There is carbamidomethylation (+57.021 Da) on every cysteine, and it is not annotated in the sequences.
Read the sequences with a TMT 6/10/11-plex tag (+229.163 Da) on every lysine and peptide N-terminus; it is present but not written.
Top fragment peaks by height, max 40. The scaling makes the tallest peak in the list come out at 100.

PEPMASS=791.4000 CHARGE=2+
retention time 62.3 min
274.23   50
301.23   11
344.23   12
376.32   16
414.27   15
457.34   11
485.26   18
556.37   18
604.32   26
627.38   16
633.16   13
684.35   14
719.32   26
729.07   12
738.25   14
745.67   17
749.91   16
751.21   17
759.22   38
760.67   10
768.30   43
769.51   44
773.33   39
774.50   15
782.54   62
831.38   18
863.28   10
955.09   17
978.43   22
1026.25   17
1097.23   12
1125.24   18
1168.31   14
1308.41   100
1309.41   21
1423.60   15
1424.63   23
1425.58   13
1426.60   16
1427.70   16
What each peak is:
m/z 274.23: y2
m/z 344.23: b1
m/z 376.32: y6++
m/z 457.34: b2
m/z 633.16: y5-NH3
m/z 751.21: y6
m/z 782.54: precursor-H2O++
m/z 831.38: b5
m/z 1125.24: y9
m/z 1308.41: b9
m/z 1309.41: b9 13C
Match: NITCITCTDVR
Reliability: probable
Modified residues: only the fixed ones
Calculated monoisotopic mass: 1580.7854 Da
Matched intensity: 37%
Protein: E3 ubiquitin-protein ligase parkin (PRKN, O60260)
Taxon: Homo sapiens
Residues whose order the peaks leave open: T3-I5, T6-D9, V10-R11

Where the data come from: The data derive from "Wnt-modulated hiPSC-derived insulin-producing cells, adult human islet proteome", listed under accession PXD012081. The analysed material came from Homo sapiens. Sample conditions: run type: fraction series; material: hiPSC-derived pancreatic endocrine cells and adult pancreatic islets (mixed in TMT pool); extract: basic pH reversed-phase peptide fraction. The peptides result from digestion with trypsin. Fragmentation by CID; spectra measured on Orbitrap Fusion. Fragment masses are of low resolution, good to about 0.5 m/z.